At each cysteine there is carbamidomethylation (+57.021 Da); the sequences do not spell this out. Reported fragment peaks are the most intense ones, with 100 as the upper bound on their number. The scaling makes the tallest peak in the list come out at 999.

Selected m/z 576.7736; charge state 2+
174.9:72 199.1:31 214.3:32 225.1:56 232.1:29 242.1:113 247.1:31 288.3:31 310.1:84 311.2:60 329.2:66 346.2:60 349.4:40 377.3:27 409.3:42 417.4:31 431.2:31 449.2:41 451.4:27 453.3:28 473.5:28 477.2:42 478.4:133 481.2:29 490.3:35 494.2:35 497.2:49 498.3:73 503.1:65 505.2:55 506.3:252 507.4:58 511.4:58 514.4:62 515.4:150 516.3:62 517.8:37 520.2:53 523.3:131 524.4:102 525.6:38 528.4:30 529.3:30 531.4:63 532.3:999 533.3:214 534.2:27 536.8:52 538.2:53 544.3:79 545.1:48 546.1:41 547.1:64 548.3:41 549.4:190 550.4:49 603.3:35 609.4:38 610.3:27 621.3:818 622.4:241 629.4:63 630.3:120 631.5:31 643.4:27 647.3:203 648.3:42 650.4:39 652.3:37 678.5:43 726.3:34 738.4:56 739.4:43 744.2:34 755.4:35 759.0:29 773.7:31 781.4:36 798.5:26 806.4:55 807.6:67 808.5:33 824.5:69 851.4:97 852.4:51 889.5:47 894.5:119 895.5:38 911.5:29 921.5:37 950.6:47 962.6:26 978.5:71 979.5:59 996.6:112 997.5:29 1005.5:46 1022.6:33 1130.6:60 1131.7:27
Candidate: IQLEDWNGR with a sodium ion in place of a proton (+21.982 Da); the site is not settled
Reliability: high
Precursor neutral mass: 1151.533 Da
Annotated peaks:
225.1 b2-NH3
242.1 b2
329.2 y3-NH3
346.2 y3
506.3 b4
507.4 b4 isotope
515.4 y4-NH3
516.3 y4-NH3 isotope
532.3 y4
533.3 y4 isotope
603.3 b5-H2O
621.3 b5
622.4 b5 isotope
629.4 y5-H2O
630.3 y5-NH3
631.5 y5-NH3 isotope
647.3 y5
648.3 y5 isotope
781.4 y6-NH3
921.5 b7
978.5 b8

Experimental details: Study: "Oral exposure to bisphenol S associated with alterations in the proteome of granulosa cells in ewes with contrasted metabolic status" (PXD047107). Sample organism: Ovis aries. Sample conditions: strain: Ile-de-France; material: granulosa cells from preovulatory follicles; fraction: gel band 4. For digestion, trypsin was used. Acquired on LTQ Orbitrap Velos. Expect fragment mass errors of up to 0.5 m/z.